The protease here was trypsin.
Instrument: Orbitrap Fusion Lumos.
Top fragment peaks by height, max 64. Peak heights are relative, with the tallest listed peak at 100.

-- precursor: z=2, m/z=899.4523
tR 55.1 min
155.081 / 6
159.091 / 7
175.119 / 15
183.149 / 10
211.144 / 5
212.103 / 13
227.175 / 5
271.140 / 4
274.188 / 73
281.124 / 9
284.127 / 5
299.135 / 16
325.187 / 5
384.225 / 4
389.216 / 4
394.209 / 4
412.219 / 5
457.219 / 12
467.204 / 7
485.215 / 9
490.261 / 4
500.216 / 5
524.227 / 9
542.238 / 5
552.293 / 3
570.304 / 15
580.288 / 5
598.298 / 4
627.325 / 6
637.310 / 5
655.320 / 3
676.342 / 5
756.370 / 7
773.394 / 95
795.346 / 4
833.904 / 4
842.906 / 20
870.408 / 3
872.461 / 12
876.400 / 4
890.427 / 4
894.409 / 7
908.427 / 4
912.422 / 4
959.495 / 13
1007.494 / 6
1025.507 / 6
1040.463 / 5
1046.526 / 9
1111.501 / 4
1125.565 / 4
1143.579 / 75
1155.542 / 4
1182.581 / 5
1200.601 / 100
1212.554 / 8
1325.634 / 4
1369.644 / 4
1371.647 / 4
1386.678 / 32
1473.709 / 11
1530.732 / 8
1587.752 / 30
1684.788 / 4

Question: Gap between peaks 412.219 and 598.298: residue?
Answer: The interval measures 186.079 and matches tryptophan (W), residue mass 186.079.

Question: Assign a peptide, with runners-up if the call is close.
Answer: {"LPGGSWGPSSVPWTDVR": "99%"}

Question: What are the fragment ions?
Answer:
175.119  y1
274.188  y2
389.216  y3
490.261  y4
676.342  y5
773.394  y6
872.461  y7
959.495  y8
1046.526  y9
1143.579  y10
1200.601  y11
1386.678  y12
1473.709  y13
1530.732  y14
1587.752  y15
842.906  y16^2
211.144  b2
325.187  b4
412.219  b5
598.298  b6
655.320  b7
1025.507  b11
756.370  y6-NH3
1125.565  y10-H2O
1182.581  y11-H2O
1369.644  y12-NH3
833.904  y16-H2O^2
394.209  b5-H2O
580.288  b6-H2O
637.310  b7-H2O
908.427  b10-H2O
1007.494  b11-H2O
183.149  a2
384.225  a5
570.304  a6
627.325  a7
155.081  internal PG
212.103  internal PGG
299.135  internal PGGS
485.215  internal PGGSW
500.216  internal PWTD
542.238  internal PGGSWG
159.091  immonium W

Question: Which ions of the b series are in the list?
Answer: b2, b4, b5, b6, b7 and b11.

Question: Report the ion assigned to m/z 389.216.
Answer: The ion observed at m/z 389.216 is y3. It represents the last 3 residues (DVR), charge 1+.

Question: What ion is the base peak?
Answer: The peak at m/z 1200.601 belongs to y11, i.e. the last 11 residues (GPSSVPWTDVR), charge 1+.